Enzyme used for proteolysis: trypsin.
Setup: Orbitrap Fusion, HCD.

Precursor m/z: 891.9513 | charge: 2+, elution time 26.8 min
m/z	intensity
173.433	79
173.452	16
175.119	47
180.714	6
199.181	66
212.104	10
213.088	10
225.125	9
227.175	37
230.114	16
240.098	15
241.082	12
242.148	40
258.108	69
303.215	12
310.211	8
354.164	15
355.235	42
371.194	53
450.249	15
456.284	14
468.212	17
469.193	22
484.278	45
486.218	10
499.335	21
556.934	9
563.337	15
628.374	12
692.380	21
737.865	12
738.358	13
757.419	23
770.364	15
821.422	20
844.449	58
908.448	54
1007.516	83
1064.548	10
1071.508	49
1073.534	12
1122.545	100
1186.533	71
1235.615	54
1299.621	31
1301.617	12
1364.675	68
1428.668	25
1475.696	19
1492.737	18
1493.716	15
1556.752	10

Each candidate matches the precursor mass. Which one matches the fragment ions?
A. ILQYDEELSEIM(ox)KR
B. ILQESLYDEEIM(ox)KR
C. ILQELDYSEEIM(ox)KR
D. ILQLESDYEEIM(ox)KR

Final answer: C, ILQELDYSEEIM(ox)KR. The b and y ion matches total 9 for A, 12 for B, 15 for C and 11 for D.

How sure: confident, 99%
Ions assigned:
| m/z | ion |
|---|---|
| 1122.545 | y9-CH4SO |
| 1007.516 | y8-CH4SO |
| 1186.533 | y9 |
| 1364.675 | y11-CH4SO |
| 199.181 | a2 |
| 844.449 | y7-CH4SO |
| 908.448 | y7 |
| 371.194 | int. LQE |
| 1071.508 | y8 |
| 175.119 | y1 |
| 484.278 | b4 |
| 355.235 | b3 |
| 227.175 | b2 |
| 1299.621 | y10 |
| 1428.668 | y11 |
| 757.419 | y6-CH4SO |
| 692.380 | y5 |
| 499.335 | y4-CH4SO |
| 821.422 | y6 |
| 1492.737 | y12-CH4SO |
| 450.249 | y3 |
| 770.364 | y12-NH3++ |
| 563.337 | y4 |
| 456.284 | a4 |
| 628.374 | y5-CH4SO |
| 303.215 | y2 |
| 1073.534 | b9-H2O |
| 486.218 | int. QELD |
| 1556.752 | y12 |